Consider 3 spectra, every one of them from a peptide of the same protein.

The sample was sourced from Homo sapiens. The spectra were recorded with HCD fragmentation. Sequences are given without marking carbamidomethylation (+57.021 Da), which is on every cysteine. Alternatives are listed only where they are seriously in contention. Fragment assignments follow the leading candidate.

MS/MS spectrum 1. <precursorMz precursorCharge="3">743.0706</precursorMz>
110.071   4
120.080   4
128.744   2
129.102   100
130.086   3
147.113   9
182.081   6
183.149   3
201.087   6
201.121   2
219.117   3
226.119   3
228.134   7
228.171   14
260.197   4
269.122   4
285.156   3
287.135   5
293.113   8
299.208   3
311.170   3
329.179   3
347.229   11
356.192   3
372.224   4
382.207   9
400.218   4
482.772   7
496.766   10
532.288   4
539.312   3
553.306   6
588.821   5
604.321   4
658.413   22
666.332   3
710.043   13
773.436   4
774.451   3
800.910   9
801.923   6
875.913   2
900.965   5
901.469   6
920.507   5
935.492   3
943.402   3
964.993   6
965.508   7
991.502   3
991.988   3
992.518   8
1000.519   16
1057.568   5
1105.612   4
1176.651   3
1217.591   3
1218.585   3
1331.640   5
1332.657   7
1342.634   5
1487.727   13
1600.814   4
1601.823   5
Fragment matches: [(147.113, "y1 +K"), (260.197, "y2 +L"), (347.229, "y3 +S"), (658.413, "y6 +PTI"), (773.436, "y7 +D"), (920.507, "y8 +F"), (1057.568, "y9 +H"), (1217.591, "y10 +C"), (1331.640, "y11 +N"), (666.332, "y11^2"), (1487.727, "y13 +GV"), (1600.814, "y14 +I"), (800.910, "y14^2"), (900.965, "y16^2 +SI"), (964.993, "y18^2 +GA"), (1000.519, "y19^2 +A"), (710.043, "y20^3 +K"), (228.171, "b2 +VK"), (299.208, "b3 +A"), (129.102, "y1-18"), (130.086, "y1-17"), (991.502, "y19-18^2"), (287.135, "internal AGAS"), (329.179, "internal GASI"), (110.071, "imm. H"), (120.080, "imm. F"), (901.469, "y16^2+i"), (1218.585, "y10+i"), (1601.823, "y14+i")]
Best match: VKAGASIIGVNCHFDPTISLK
Confidence: near certain, 99%

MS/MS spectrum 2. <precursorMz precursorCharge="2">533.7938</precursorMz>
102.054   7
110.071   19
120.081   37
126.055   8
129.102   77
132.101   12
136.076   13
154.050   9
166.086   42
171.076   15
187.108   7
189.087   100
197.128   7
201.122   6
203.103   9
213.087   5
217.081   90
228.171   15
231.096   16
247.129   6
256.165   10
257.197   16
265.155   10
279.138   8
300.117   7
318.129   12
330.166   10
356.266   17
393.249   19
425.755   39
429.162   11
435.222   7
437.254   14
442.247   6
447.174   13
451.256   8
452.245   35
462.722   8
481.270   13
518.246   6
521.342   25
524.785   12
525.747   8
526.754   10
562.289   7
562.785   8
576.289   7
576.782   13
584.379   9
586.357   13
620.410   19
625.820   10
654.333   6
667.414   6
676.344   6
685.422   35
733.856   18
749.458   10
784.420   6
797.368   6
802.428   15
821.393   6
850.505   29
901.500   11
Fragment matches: [(166.086, "y1 +F"), (265.155, "y2 +V"), (393.249, "y3 +K"), (521.342, "y4 +K"), (620.410, "y5 +V"), (749.458, "y6 +E"), (850.505, "y7 +T"), (425.755, "y7^2"), (217.081, "b2 +SE"), (318.129, "b3 +T"), (447.174, "b4 +E"), (802.428, "b7 +VKK"), (901.500, "b8 +V"), (451.256, "b8^2"), (481.270, "y8-18^2"), (300.117, "b3-18"), (429.162, "b4-18"), (784.420, "b7-18"), (442.247, "b8-18^2"), (189.087, "a2"), (524.785, "p-18^2"), (203.103, "internal ET-28"), (213.087, "internal ET-18"), (228.171, "internal VK"), (231.096, "internal ET"), (257.197, "internal KK"), (330.166, "internal TEV"), (356.266, "internal VKK"), (102.054, "imm. E"), (120.081, "imm. F")]
Best match: SETEVKKVF
Confidence: near certain, 99%

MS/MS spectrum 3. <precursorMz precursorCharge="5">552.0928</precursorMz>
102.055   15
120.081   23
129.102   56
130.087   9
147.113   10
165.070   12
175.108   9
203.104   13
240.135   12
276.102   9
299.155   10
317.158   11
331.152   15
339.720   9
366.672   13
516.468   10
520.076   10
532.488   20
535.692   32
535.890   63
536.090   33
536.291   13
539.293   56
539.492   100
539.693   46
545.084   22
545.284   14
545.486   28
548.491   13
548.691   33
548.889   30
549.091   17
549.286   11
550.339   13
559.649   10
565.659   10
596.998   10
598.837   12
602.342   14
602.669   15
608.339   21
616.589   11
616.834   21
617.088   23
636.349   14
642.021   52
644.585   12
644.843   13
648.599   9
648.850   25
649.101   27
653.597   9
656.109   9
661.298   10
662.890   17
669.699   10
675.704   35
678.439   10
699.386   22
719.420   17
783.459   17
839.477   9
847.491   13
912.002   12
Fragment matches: [(147.113, "y1 +K"), (550.339, "y4 +QKF"), (678.439, "y5 +K"), (339.720, "y5^2"), (598.837, "y9^2"), (662.890, "y10^2 +K"), (719.420, "y11^2 +L"), (783.459, "y12^2 +Q"), (847.491, "y13^2 +Q"), (912.002, "y14^2 +E"), (608.339, "y14^3"), (642.021, "y15^3 +T"), (675.704, "y16^3 +T"), (699.386, "y17^3 +A"), (276.102, "b2 +M[Oxidation]Q"), (661.298, "b5 +QKE"), (331.152, "b5^2"), (366.672, "b6^2 +A"), (129.102, "y1-18"), (130.087, "y1-17"), (539.293, "p-64^5"), (548.491, "p-18^5"), (548.691, "p-17^5"), (102.055, "imm. E"), (120.081, "imm. F"), (539.492, "p-64^5+i"), (539.693, "p-64^5+2i"), (548.889, "p-17^5+i"), (549.091, "p-17^5+2i")]
Best match: M[Oxidation]QQKEATTEQQLKELFEKQKFK
Confidence: near certain, 99%

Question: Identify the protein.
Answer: Betaine--homocysteine S-methyltransferase 1 (BHMT, Q93088).

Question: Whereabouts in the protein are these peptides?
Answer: SETEVKKVF (133-141), VKAGASIIGVNCHFDPTISLK (206-226), MQQKEATTEQQLKELFEKQKFK (383-404).

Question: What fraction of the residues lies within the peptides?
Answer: 13%, that is 52 of 406 residues.